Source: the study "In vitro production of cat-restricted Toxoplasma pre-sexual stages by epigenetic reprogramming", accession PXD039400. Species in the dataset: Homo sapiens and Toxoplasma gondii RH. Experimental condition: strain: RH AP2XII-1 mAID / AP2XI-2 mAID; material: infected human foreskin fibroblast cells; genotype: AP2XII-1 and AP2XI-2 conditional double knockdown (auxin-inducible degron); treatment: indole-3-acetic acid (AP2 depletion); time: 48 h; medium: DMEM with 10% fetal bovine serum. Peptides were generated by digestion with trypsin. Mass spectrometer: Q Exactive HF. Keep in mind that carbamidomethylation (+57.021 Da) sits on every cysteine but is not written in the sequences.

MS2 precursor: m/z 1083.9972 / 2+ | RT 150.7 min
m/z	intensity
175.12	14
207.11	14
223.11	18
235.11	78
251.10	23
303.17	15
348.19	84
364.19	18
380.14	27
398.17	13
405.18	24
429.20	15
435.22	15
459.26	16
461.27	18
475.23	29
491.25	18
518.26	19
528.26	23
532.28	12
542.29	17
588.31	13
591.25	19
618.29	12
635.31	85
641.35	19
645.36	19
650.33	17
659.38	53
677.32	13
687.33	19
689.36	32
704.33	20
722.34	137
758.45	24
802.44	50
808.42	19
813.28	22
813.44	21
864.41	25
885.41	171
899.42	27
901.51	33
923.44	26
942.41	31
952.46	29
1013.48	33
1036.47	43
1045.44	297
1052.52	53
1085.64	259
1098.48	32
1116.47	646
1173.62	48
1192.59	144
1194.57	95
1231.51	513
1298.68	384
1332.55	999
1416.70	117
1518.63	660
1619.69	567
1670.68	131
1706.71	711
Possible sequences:
* YAILSTWTDACYSGSGTASR - secure, 99%
Elemental formula: C93H139N25O33S
Calculated monoisotopic mass: 2165.9688 Da
Error: +5.1 ppm
Explained intensity: 71%
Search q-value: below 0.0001
Observed mass: 2165.980 Da
Residues the ladder does not order: Y1-A2, G14-S15, G16-S19
Annotated peaks:
ion	m/z
y13	1332.55
y16	1706.71
y14	1518.63
y11	1116.47
y15	1619.69
y12	1231.51
y10	1045.44
y9	885.41
y8	722.34
y7	635.31
b3	348.19
b2	235.11
int YS	251.10
y8-H2O	704.33
y5	491.25
b4	461.27
int YS-CO	223.11
y1	175.12
a2	207.11
y7-NH3	618.29